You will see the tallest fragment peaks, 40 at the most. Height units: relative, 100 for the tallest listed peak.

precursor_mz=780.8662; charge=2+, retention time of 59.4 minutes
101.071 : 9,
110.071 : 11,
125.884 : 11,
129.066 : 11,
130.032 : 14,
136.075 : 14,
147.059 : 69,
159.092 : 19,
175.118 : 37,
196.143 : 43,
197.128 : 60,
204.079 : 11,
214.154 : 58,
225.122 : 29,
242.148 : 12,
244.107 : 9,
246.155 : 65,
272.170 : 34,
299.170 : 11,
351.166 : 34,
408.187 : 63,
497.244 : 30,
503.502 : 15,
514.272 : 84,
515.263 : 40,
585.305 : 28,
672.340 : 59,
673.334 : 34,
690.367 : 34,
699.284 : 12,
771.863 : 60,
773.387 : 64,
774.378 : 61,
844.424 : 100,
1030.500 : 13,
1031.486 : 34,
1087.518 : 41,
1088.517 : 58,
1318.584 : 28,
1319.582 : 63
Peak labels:
mz,ion
101.071,a1
159.092,immonium W
175.118,y1
214.154,a2
225.122,b2-NH3
242.148,b2
246.155,y2
299.170,b3
497.244,y5-NH3
514.272,y5
585.305,y6
699.284,b7-NH3
771.863,prec-H2O 2+
1319.582,y13
Top candidate: QLGCGWAM(ox)LAPGNAR, probability 0.60

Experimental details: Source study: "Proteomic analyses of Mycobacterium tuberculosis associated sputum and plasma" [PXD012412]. The study covers Mycobacterium tuberculosis and Homo sapiens. The sample: extract: FASP tryptic digest. Protease: trypsin. Tandem mass spectra were obtained on Q Exactive by means of HCD fragmentation.